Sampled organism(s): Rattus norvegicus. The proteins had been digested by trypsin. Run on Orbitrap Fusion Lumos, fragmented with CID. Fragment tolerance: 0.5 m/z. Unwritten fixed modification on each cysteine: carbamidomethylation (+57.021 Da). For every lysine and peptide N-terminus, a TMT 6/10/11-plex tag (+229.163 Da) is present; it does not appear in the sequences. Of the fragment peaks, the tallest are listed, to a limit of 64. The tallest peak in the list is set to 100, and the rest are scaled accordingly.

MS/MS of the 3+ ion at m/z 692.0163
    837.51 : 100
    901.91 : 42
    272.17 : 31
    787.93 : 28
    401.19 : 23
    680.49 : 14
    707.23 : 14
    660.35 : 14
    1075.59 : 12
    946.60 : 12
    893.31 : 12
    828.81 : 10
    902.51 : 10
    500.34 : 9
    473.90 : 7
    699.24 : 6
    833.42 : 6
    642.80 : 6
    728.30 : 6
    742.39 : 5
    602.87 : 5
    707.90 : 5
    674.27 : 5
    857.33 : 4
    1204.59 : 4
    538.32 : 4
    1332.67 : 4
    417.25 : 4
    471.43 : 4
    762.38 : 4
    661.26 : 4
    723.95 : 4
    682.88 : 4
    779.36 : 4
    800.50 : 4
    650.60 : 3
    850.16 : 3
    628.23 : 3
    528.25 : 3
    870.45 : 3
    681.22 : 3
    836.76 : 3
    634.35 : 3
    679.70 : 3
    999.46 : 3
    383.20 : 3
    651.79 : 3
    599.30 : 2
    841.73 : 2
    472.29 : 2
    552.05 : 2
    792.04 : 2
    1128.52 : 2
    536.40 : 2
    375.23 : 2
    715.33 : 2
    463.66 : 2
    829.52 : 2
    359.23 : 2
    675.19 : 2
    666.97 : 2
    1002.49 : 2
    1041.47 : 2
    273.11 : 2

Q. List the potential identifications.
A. EAGFQALEEQNQVEPR
Estimated confidence: firm, 99%

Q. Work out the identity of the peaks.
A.
y2: 272.17
b1: 359.23
y3-H2O: 383.20
y3: 401.19
y4 or y8++: 500.34
b8++: 538.32
b9++: 602.87
b4: 634.35
b11++: 723.95
y6: 742.39
b5: 762.38
b12++: 787.93
b13-H2O++ or b13-NH3++: 828.81
b6: 833.42
b13++: 837.51
y7: 870.45
b14-H2O++ or b14-NH3++: 893.31
b14++: 901.91
b7: 946.60
y8: 999.46
b8: 1075.59
y9: 1128.52
b9: 1204.59
b10: 1332.67

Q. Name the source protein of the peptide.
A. Golgi integral membrane protein 4 (Golim4, Q5BJK8), residues 277 to 292 (not unique: other genes encoding it, 1).

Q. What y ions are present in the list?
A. y2, y3, y6, y7, y8 and y9.

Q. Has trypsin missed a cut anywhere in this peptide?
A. Missed sites: 0.

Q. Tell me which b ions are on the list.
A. b1, b4, b5, b6, b7, b8, b9, b10, b11, b12, b13 and b14.